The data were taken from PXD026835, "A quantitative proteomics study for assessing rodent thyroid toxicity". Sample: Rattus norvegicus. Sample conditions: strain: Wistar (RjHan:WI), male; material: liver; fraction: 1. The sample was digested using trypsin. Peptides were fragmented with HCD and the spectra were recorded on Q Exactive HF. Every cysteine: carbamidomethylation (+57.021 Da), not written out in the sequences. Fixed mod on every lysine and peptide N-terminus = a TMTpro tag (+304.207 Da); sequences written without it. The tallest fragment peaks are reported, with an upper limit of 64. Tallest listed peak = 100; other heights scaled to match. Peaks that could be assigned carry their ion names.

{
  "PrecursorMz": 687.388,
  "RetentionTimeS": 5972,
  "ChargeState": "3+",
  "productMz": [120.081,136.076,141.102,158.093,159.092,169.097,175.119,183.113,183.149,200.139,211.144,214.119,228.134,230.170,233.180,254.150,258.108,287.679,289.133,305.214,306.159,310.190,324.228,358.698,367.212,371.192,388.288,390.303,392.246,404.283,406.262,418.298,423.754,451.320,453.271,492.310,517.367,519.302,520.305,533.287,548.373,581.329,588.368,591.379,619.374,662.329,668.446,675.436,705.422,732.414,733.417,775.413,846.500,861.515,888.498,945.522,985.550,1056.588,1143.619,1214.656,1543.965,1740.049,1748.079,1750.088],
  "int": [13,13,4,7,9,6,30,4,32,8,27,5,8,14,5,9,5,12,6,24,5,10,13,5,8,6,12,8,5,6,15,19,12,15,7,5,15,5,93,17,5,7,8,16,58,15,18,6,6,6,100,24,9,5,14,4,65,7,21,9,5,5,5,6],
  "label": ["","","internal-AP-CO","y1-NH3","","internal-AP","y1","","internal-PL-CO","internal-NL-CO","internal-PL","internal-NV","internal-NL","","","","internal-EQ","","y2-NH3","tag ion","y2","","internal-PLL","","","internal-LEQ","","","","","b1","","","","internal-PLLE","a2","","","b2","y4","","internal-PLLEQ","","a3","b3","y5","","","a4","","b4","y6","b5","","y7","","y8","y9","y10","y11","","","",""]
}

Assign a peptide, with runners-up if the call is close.
TNVNLASAPLLEQVMR
How sure: 99%
Alternative assignments: none found
Looks chimeric with: LVTGWVKPIIIGR, charge 3, m/z 687.45; its peaks: b2 517.367, y6 668.446, b4 675.436, b5 861.515, y11 1543.965